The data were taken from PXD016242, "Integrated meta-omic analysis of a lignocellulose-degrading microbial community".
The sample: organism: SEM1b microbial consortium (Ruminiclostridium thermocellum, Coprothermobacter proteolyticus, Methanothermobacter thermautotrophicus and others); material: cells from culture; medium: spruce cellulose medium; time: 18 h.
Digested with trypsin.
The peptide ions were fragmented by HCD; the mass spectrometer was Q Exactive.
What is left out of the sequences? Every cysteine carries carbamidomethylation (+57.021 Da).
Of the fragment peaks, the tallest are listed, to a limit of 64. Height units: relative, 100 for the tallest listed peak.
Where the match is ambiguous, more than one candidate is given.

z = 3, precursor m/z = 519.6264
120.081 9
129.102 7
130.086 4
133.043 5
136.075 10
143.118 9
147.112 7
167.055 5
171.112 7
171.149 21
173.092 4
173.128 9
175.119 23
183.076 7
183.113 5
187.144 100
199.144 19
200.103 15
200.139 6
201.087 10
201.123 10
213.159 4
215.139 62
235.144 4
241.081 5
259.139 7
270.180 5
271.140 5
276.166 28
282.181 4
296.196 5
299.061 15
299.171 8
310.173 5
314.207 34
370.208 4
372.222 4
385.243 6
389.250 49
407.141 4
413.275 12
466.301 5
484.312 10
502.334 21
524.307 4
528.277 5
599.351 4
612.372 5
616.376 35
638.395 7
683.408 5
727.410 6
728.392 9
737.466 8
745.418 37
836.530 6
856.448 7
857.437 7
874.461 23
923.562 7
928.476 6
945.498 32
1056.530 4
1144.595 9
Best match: TLVVAQAEENLLTR
Reliability: 0.99
Molecular formula: C67H117N19O23
Mass error: +0.3 ppm
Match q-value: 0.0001
From protein: TldD/PmbA family protein, putative (COPRO5265_0060, B5Y6N5)
Location: 22-35
Species: Coprothermobacter proteolyticus
Neutral mass: 1555.857 Da
Fragment matches: 143.118 [VA-CO internal] | 171.112 [VA internal] | 171.149 [VV-CO internal] | 173.092 [AE-CO internal] | 175.119 [y1] | 183.076 [AE-H2O internal] | 187.144 [a2] | 199.144 [VV internal] | 200.103 [AQ internal] | 201.087 [AE internal] | 213.159 [LV internal] | 215.139 [b2] | 259.139 [y2-NH3] | 270.180 [VVA internal] | 271.140 [AQA internal] | 276.166 [y2] | 296.196 [b3-H2O] | 299.171 [VAQ internal] | 314.207 [b3] | 370.208 [VAQA internal] | 372.222 [y3-NH3] | 389.250 [y3] | 413.275 [b4] | 466.301 [b5-H2O] | 484.312 [b5] | 502.334 [y4] | 528.277 [y9-H2O^2] | 599.351 [y5-NH3] | 612.372 [b6] | 616.376 [y5] | 683.408 [b7] | 727.410 [y6-H2O] | 728.392 [y6-NH3] | 745.418 [y6] | 856.448 [y7-H2O] | 857.437 [y7-NH3] | 874.461 [y7] | 928.476 [y8-NH3] | 945.498 [y8] | 1056.530 [y9-NH3] | 1144.595 [y10]